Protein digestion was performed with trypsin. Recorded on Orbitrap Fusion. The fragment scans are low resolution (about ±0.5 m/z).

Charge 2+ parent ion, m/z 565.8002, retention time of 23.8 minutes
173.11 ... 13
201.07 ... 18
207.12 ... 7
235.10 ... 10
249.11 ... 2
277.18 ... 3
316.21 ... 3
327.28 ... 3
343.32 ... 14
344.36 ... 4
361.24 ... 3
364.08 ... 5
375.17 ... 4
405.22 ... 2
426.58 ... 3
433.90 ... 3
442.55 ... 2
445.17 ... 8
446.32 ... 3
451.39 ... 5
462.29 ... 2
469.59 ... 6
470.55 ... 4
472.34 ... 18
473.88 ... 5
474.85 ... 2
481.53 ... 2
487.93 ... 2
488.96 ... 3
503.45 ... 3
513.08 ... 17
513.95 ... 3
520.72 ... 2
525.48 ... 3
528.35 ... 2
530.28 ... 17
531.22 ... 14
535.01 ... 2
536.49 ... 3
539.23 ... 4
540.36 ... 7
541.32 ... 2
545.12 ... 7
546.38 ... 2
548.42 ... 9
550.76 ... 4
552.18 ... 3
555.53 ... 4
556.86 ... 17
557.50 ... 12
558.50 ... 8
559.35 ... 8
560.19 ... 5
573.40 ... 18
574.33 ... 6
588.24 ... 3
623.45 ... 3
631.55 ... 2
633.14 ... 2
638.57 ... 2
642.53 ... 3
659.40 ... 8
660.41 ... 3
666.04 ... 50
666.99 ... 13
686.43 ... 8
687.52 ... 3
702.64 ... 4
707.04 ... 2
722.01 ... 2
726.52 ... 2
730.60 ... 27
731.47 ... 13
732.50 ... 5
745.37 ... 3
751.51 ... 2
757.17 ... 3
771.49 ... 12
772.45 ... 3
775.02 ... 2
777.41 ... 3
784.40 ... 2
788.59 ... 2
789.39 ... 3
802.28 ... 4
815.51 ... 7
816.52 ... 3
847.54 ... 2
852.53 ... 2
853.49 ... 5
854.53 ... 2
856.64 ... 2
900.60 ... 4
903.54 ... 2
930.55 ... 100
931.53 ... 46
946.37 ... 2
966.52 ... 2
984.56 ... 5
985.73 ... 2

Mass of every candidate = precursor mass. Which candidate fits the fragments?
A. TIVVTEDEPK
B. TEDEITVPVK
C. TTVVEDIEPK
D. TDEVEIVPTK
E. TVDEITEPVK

Candidate E: TVDEITEPVK. Ion types: b and y; matched: 3 for A, 7 for B, 3 for C, 7 for D and 13 for E.

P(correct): 0.99
Peak annotations:
- 930.55: y8
- 931.53: y8 iso1
- 472.34: y4
- 201.07: b2
- 573.40: y5
- 556.86: p-H2O++
- 343.32: y3
- 173.11: a2
- 445.17: b4
- 686.43: y6
- 659.40: b6
- 815.51: y7
- 540.36: b5-H2O
- 574.33: y5 iso1
- 984.56: b9
- 816.52: y7 iso1
- 687.52: y6 iso1
- 446.32: b4 iso1
- 660.41: b6 iso1
- 316.21: b3
- 966.52: b9-H2O
- 985.73: b9 iso1
- 541.32: b5-H2O iso1